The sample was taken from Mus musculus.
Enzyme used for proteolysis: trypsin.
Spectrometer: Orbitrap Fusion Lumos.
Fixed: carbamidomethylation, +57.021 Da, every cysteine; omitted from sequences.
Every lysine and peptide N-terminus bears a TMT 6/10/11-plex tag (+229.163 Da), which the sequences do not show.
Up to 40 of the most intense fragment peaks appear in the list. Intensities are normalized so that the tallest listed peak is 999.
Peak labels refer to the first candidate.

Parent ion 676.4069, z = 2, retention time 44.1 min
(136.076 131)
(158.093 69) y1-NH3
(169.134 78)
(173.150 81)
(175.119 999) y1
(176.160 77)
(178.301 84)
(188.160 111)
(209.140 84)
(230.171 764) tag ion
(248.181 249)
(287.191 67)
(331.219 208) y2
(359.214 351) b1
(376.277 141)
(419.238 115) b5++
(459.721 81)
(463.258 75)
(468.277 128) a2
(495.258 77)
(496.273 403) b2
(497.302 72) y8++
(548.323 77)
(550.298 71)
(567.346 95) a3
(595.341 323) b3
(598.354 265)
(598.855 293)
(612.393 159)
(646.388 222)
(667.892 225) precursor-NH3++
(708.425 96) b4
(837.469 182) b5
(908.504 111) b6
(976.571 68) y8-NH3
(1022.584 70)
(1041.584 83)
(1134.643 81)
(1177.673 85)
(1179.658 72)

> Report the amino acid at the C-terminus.
R = arginine.

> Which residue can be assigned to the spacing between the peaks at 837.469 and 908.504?
Observed difference: 71.035. Matching residue: alanine (A). Residue mass: 71.037.

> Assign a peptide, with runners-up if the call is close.
EHVIEALRR 99%

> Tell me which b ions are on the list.
b1, b2, b3, b4, b5 and b6.